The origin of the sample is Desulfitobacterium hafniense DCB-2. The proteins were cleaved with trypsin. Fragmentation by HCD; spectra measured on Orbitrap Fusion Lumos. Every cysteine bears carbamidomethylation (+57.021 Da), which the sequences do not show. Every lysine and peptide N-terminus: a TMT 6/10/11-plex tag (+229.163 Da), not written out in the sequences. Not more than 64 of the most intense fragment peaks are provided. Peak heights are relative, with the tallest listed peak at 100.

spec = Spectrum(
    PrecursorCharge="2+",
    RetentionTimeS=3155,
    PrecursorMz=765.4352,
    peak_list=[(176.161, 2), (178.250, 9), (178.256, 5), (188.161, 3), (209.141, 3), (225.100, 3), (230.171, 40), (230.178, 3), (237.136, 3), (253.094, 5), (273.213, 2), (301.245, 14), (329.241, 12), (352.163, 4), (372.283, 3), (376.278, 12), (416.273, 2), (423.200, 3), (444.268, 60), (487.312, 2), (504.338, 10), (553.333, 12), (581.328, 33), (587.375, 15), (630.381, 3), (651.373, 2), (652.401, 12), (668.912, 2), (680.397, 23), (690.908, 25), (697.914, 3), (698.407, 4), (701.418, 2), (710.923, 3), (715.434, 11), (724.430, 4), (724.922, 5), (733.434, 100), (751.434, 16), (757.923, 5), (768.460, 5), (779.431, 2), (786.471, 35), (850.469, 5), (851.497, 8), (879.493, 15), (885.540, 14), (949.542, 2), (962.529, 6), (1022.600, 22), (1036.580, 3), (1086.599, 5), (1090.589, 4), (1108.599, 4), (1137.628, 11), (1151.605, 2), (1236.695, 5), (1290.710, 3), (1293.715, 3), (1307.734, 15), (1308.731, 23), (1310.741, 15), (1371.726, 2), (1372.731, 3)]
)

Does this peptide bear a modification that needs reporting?
Yes. Modification list: oxidation on M7.

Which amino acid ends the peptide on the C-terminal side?
Lysine (K).

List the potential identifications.
VDHVAQM[+15.9949]QK
Assignment confidence: almost certain, 99%

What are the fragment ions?
tag ion: 230.17
a1: 301.25
b1: 329.24
DHV internal: 352.16
y1: 376.28
a2: 416.27
DHVA internal: 423.20
b2: 444.27
y2-17: 487.31
y2: 504.34
a3: 553.33
b3: 581.33
y3-64: 587.38
y3: 651.37
a4: 652.40
b4: 680.40
y4-64: 715.43
precursor-64^2: 733.43
b5: 751.43
y4: 779.43
y5-64: 786.47
y5: 850.47
a6: 851.50
b6: 879.49
y6-64: 885.54
y6: 949.54
b7-64: 962.53
y7-64: 1022.60
y7: 1086.60
b8-64: 1090.59
y8-64: 1137.63

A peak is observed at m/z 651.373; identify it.
At m/z 651.373: y3, corresponding to the last 3 residues (MQK), charge 1+.